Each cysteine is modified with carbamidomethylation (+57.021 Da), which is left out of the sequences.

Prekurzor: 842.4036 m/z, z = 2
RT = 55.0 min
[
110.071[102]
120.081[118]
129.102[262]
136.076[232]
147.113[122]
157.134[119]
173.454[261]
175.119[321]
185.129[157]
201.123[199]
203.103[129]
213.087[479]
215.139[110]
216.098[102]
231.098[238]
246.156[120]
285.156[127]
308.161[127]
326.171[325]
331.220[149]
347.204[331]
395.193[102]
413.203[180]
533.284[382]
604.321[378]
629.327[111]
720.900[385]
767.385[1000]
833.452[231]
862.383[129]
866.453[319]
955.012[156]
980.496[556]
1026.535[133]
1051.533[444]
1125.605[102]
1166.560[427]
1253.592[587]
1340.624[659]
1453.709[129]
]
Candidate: ETLSSDANVYAWTAR
Estimated probability: 0.99
PTMs: none | Formula: C73H110N20O26 | Calculated mass: 1682.7900 Da | Precursor mass error: +1.6 ppm | Intensity explained: 73% | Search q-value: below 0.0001 | Protein's organism: Sulfurospirillum multivorans | Neutral mass: 1682.793 Da
Peaks accounted for: 136.076: imm. Y | 175.119: y1 | 201.123: int LS | 203.103: a2 | 213.087: b2-H2O | 215.139: int TL | 231.098: b2 | 246.156: y2 | 285.156: int ANV | 326.171: b3-H2O | 347.204: y3 | 413.203: b4-H2O | 533.284: y4 | 604.321: y5 | 767.385: y6 | 866.453: y7 | 980.496: y8 | 1051.533: y9 | 1166.560: y10 | 1253.592: y11 | 1340.624: y12 | 1453.709: y13

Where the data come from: The study covers Sulfurospirillum multivorans and Sulfurospirillum cavolei NBRC 109482. Experimental condition: material: cells; extract: crude extract, short SDS gel cleanup. Proteolysis was carried out with trypsin. Peptides were fragmented with HCD and the spectra were recorded on Orbitrap Fusion.